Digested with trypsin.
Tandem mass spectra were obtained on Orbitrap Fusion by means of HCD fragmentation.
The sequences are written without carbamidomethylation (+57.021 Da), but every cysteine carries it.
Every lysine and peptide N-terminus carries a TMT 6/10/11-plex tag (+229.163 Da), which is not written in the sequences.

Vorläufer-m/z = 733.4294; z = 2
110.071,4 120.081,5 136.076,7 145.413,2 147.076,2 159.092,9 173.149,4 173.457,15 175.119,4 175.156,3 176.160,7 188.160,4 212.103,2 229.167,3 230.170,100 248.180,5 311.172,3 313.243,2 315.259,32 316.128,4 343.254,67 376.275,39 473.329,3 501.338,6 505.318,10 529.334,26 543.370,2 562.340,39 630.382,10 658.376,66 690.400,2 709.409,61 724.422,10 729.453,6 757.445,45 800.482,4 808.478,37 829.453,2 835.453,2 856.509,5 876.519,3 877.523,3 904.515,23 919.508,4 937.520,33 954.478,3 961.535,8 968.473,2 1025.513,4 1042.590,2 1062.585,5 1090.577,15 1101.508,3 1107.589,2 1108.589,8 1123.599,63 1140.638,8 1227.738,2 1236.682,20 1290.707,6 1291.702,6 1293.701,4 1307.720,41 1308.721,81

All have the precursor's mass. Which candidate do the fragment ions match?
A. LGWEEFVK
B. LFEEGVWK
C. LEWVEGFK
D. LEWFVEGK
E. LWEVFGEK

E, namely LWEVFGEK. Looking at matched b and y ions, we get 4 for A, 5 for B, 8 for C, 8 for D and 14 for E.

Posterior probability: 0.99
Fragment annotation: 120.081 (immonium F) | 159.092 (immonium W) | 230.170 (tag ion) | 315.259 (a1) | 316.128 (int. WE) | 343.254 (b1) | 376.275 (y1) | 501.338 (a2) | 505.318 (y2) | 529.334 (b2) | 562.340 (y3) | 630.382 (a3) | 658.376 (b3) | 709.409 (y4) | 724.422 (p-H2O++) | 729.453 (a4) | 757.445 (b4) | 808.478 (y5) | 876.519 (a5) | 877.523 (a5 13C) | 904.515 (b5) | 919.508 (y6-H2O) | 937.520 (y6) | 961.535 (b6) | 1062.585 (a7) | 1090.577 (b7) | 1123.599 (y7)